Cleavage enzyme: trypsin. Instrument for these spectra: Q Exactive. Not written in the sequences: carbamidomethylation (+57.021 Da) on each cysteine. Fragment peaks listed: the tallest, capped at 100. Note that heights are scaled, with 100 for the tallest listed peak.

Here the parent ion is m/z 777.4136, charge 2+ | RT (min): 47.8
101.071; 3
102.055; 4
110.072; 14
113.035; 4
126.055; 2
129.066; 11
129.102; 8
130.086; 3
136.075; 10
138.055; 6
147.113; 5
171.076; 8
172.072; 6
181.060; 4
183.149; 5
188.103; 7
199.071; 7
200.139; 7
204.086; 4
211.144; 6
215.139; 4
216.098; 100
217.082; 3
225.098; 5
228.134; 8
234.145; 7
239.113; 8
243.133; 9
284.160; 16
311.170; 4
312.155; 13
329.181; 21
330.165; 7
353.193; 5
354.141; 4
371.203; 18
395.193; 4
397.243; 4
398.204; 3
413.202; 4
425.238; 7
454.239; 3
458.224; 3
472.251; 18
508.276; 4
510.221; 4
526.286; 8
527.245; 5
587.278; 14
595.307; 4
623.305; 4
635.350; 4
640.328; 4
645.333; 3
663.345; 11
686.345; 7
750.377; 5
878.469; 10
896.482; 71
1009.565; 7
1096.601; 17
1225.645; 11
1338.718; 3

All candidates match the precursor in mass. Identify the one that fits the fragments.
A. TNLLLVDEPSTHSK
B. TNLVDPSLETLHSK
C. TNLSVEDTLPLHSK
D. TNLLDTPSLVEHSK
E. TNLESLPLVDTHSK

TNLESLPLVDTHSK, candidate E. b and y ions matched in the spectrum: 8 for A, 8 for B, 7 for C, 8 for D and 14 for E.

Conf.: high, 99%
Fragment assignments:
ion	m/z
b(2)	216.098
y(8)	896.482
b(3)	329.181
y(4)	472.251
y(3)	371.203
y(10)	1096.601
immonium H	110.072
y(5)	587.278
b(3)-NH3	312.155
y(11)	1225.645
int(PLVDTH)	663.345
y(8)-H2O	878.469
int(LE)	243.133
int(NL)	228.134
int(TH)	239.113
int(PLVDT)	526.286
y(1)-H2O	129.102
a(2)	188.103
int(PLVD)	425.238
b(2)-NH3	199.071
y(6)	686.345
int(NL-CO)	200.139
int(LES)	330.165
y(2)	234.145
y(9)	1009.565
int(LP)	211.144
b(5)-H2O	527.245
y(3)-H2O	353.193
int(LP-CO)	183.149
y(1)	147.113
int(HS)	225.098
immonium E	102.055
int(LE-CO)	215.139
b(3)-H2O	311.170
int(DTH)	354.141
b(6)-H2O	640.328
y(1)-NH3	130.086
y(4)-H2O	454.239
y(12)	1338.718
b(4)	458.224
int(ES)	217.082